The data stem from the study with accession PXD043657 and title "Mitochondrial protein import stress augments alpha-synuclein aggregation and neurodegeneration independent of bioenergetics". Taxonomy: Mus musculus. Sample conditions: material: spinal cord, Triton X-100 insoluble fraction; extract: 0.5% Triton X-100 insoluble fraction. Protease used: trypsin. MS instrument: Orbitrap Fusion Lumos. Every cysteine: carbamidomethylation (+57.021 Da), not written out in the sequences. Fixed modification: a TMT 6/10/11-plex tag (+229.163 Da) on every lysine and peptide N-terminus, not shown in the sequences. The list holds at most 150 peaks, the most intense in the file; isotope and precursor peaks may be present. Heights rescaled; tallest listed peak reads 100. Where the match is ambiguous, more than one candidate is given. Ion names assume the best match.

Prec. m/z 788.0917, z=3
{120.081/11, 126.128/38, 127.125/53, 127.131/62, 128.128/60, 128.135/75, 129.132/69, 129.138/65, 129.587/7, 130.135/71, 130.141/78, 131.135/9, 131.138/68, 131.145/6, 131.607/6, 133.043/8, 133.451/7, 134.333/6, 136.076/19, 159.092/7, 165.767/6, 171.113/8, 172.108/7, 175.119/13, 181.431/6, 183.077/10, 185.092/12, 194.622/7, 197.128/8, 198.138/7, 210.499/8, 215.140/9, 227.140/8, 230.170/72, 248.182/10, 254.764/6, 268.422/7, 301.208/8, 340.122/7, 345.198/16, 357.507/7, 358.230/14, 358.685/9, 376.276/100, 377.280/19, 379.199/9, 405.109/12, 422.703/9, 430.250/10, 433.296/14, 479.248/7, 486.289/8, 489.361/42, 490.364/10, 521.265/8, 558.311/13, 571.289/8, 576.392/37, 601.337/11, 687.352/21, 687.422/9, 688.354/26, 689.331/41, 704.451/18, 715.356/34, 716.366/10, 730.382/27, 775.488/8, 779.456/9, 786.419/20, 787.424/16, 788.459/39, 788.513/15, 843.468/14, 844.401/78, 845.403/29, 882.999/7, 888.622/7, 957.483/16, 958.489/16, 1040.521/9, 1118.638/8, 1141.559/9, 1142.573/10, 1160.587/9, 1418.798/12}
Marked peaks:
126.128: reporter
127.125: reporter
127.131: reporter
128.128: reporter
128.135: reporter
129.132: reporter
129.138: reporter
130.135: reporter
130.141: reporter
131.135: reporter
131.138: reporter
131.145: reporter
230.170: tag ion
358.230: b1
376.276: y1
377.280: y1 iso1
486.289: b2
489.361: y2
490.364: y2 iso1
576.392: y3
687.422: y4-NH3
704.451: y4
715.356: b4
716.366: b4 iso1
775.488: y5
844.401: b5
845.403: b5 iso1
957.483: b6
958.489: b6 iso1
1040.521: b7-H2O
Candidates:
* QQNDELTTLADEAQSLK: 0.99
Chemical formula: C94[13C]8H170N24[15N]2O37
Calculated monoisotopic mass: 2361.2429 Da
Matched intensity: 65%
From protein: Protein Hook homolog 3 (Hook3, Q8BUK6)
Position in protein: 284-300
Taxon: Mus musculus
Precursor neutral mass: 2361.253 Da
Residues the ladder does not order: N3-D4, T7-E12